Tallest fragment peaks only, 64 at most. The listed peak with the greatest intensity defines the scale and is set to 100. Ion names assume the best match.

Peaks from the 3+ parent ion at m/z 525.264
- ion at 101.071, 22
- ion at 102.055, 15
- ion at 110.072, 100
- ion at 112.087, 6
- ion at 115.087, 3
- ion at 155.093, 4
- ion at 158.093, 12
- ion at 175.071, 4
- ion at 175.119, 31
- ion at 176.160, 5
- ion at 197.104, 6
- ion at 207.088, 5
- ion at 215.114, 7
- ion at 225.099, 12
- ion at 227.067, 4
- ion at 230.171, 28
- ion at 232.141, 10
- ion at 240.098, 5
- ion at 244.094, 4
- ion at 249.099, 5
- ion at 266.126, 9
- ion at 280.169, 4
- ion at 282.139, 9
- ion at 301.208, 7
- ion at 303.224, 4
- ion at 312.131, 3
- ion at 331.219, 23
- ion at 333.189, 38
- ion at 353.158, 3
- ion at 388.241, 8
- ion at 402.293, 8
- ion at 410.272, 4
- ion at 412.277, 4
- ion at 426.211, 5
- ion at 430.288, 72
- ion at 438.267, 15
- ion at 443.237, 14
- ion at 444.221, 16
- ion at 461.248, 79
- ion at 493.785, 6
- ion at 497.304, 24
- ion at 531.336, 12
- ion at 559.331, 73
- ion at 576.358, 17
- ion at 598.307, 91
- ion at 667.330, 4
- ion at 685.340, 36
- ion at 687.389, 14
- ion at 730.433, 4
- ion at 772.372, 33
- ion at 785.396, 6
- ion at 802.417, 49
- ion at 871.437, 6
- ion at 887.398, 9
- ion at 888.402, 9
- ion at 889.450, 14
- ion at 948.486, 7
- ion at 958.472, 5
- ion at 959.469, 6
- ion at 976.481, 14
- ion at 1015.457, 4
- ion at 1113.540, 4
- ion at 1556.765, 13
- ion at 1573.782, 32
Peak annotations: y1 175.119, y2 232.141, y3 333.189, y4 461.248, y5 598.307, y6 685.340, y7 772.372, y8 887.398, y9 1015.457, b1 331.219, b2 430.288, b3 559.331, b4 687.389, b5 802.417, b6 889.450, b7 976.481, b8 1113.540, y1-NH3 158.093, y2-NH3 215.114, y4-H2O 443.237, y4-NH3 444.221, y6-H2O 667.330, b2-H2O 412.277, b5-NH3 785.396, b6-H2O 871.437, b7-H2O 958.472, a1 303.224, a2 402.293, a3 531.336, a7 948.486, parent 1573.782, internal SS 175.071, internal SH-CO 197.104, internal SH-H2O 207.088, internal SH 225.099, internal QD 244.094, internal HQ 266.126, internal SSH 312.131, internal SHQ 353.158, imm. Q 101.071, imm. E 102.055, imm. H 110.072, imm. R-NH3 112.087, cleaved tag 230.171, y8 13C 888.402
Possible peptides: {"[+229.1629]-TVEQDSSHQTGR": "99%"}
Calculated monoisotopic mass: 1572.7695 Da; Intensity explained: 87%; Bond coverage: 11 of 11; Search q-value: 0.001; Protein's organism: Homo sapiens; Measured neutral mass: 1572.770 Da; Termini: one end was not made by the enzyme

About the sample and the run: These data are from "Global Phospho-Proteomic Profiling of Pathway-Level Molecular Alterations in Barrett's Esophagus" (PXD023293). Sample from Homo sapiens. Sample conditions: material: esophageal biopsy; multiplexed: Barrett's esophagus, paired adjacent normal and non-Barrett's control biopsies. The proteins were cleaved with trypsin. Mass spectrometer used: Q Exactive HF-X. These are deconvoluted peaks, so an ion of higher charge, the precursor included, can appear at its 1+ m/z.